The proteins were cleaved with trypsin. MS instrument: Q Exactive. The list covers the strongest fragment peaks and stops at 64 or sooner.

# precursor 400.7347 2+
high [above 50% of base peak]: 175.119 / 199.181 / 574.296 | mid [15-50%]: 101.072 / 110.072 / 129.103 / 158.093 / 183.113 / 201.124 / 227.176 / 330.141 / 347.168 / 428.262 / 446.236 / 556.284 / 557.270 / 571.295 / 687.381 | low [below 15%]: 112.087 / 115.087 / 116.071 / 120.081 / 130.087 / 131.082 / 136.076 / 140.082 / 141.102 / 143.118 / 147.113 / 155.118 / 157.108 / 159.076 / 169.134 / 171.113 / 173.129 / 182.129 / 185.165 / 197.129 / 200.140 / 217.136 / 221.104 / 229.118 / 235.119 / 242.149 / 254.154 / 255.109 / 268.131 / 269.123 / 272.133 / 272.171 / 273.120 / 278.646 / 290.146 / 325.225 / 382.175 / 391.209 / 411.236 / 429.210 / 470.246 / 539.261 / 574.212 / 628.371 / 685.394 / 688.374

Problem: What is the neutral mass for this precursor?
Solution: First m/z − 1.00728, then × 2: 799.455 Da.

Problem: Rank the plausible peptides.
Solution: IIQVGDR
Match confidence: firm, 99%

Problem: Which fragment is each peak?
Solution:
101.072  immonium Q
112.087  immonium R-NH3
157.108  y1-H2O
158.093  y1-NH3
175.119  y1
199.181  a2
227.176  b2
242.149  internal IQ
272.133  y2-H2O
273.120  y2-NH3
278.646  y5-H2O++
290.146  y2
330.141  y3-NH3
347.168  y3
429.210  y4-NH3
446.236  y4
556.284  y5-H2O
557.270  y5-NH3
574.296  y5
687.381  y6

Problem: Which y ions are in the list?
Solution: y1, y2, y3, y4, y5 and y6.

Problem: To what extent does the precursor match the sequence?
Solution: Calculated m/z: 400.7349; error: -0.4 ppm.

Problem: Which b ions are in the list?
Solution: b2.